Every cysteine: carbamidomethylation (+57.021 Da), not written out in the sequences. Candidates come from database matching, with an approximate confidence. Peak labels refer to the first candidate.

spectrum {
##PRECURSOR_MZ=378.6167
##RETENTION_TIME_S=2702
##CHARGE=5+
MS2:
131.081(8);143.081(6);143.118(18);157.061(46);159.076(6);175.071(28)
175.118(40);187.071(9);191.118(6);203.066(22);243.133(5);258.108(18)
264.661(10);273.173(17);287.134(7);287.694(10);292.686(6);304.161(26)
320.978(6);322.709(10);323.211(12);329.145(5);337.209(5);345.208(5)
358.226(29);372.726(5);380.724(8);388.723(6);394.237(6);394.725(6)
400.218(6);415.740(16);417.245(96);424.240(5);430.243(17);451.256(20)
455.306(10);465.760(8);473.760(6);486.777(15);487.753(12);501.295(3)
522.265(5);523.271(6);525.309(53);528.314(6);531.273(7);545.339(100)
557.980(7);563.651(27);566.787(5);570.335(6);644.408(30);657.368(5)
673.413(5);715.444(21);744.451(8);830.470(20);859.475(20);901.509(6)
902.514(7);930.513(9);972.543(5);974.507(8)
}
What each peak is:
mz,ion
143.081,internal-AA
159.076,internal-AD-CO
175.071,internal-SD-CO
175.118,y1+
187.071,internal-AD
203.066,internal-SD
243.133,internal-LE
258.108,internal-AAD
264.661,y4-NH3++
273.173,y4++
287.134,y2-NH3+
304.161,y2+
322.709,y5++
329.145,internal-AADA
358.226,y6++
400.218,y3-NH3+
415.740,y7++
417.245,y3+
451.256,y8++
455.306,internal-GIRK
486.777,y9++
525.309,y14+++
528.314,y4-NH3+
545.339,y4+
563.651,y15+++
644.408,y5+
715.444,y6+
830.470,y7+
901.509,y8+
972.543,y9+
Top candidate: LSDGIRKFAADAVKLER (confidence 0.99)
Formula: C83H141N25O25
Monoisotopic mass: 1888.0530 Da
Precursor error: -3.1 ppm
Bond coverage: 11 of 16
Source protein: Transaldolase (TALDO1, P37837)
Location: 308-324
Taxon: Homo sapiens
Order not fixed by the main ion series: L1-S2, G4-F8

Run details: This sample is of Homo sapiens origin. Conditions of this sample: clinical group: rheumatoid arthritis; material: CD14+ monocytes; method: LC-MS/MS Q Exactive. Digestion was done with trypsin. Fragmentation used: HCD.